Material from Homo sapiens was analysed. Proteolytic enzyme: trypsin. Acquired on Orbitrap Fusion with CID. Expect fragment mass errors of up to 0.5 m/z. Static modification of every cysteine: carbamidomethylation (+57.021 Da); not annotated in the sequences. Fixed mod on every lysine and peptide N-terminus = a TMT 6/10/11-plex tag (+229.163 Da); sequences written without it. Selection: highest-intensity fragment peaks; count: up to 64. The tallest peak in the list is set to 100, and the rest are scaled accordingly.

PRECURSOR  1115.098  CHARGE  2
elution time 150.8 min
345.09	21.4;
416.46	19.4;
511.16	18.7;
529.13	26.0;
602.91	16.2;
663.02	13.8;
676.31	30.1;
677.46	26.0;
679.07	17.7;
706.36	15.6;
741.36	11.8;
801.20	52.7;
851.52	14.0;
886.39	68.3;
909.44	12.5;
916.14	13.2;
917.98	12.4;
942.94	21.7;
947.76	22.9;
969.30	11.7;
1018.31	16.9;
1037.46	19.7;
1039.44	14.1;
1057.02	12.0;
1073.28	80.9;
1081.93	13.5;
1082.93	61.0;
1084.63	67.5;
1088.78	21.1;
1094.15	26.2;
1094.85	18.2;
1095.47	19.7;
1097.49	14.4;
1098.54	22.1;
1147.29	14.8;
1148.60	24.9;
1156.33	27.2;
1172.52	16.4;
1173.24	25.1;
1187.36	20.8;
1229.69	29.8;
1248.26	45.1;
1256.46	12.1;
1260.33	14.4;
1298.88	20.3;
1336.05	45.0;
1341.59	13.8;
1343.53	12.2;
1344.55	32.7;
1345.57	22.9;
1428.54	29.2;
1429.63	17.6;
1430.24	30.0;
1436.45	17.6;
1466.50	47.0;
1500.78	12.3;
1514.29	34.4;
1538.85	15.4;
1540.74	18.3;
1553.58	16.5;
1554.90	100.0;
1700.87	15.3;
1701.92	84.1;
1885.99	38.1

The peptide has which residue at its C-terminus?
It is lysine (K).

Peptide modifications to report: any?
Nope.

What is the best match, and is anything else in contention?
1. DAIFPIPVACDAPCPK (secure)

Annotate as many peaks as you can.
- 801.20: y5
- 916.14: y6
- 1147.29: y8
- 1343.53: y10
- 1553.58: y12
- 1700.87: y13
- 942.94: y15²⁺
- 345.09: b1
- 529.13: b3
- 676.31: b4
- 886.39: b6
- 1428.54: b11
- 511.16: b3-H2O
- 1429.63: b11 iso1

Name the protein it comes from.
Thrombospondin type-1 domain-containing protein 7A (THSD7A, Q9UPZ6), residues 618 to 633.

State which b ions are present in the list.
b1, b3, b4, b6 and b11.

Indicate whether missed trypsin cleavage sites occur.
No missed sites.

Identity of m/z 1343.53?
The peak at m/z 1343.53 is y10: the last 10 residues (PVACDAPCPK), charge 1+.